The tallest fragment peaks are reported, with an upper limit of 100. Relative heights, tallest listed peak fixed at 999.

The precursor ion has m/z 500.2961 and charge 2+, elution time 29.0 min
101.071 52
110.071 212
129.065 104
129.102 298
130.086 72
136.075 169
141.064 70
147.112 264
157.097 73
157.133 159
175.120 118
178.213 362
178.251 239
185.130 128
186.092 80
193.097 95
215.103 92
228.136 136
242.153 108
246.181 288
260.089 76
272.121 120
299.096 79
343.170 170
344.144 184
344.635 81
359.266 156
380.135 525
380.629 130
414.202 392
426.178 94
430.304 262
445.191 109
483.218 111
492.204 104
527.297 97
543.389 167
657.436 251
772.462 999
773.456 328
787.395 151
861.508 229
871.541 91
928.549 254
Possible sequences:
#1 AGVDNLAVIK (99%)
Chemical formula: C44H78N12O14
Theoretical neutral mass: 998.5760 Da
Precursor mass error: +1.6 ppm
Intensity explained: 42%
Bond coverage: 8 of 9
From protein: Uncharacterized protein (I4F81_006662, A0ACC3C1R7)
Protein positions: 61-70
Neutral mass: 998.578 Da
Stretches of unproven order: V8-I9
Annotation: a2 = 101.071 | b2 = 129.065 | y1-18 = 129.102 | y1-17 = 130.086 | y1 = 147.112 | b3 = 228.136 | y3 = 359.266 | DNLA internal = 414.202 | y4 = 430.304 | y5 = 543.389 | y6 = 657.436 | y7 = 772.462 | y8 = 871.541 | y9 = 928.549

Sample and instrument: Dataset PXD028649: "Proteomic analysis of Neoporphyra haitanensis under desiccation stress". The sample was obtained from Pyropia haitanensis. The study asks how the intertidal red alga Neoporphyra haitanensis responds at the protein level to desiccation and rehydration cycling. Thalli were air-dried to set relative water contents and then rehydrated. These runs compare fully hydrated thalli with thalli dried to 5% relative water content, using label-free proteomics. Freeze-dried thalli lysed in SDT buffer, acetone-precipitated, trypsin-digested, desalted; peptides fractionated and analysed by nano-LC (Easy-nLC 1200, PepMap C18) MS/MS on an Orbitrap Fusion Lumos; label-free quantification. Conditions of this sample: material: thalli; treatment: hydrated (control). Protease: trypsin. Acquisition: HCD on Orbitrap Fusion Lumos.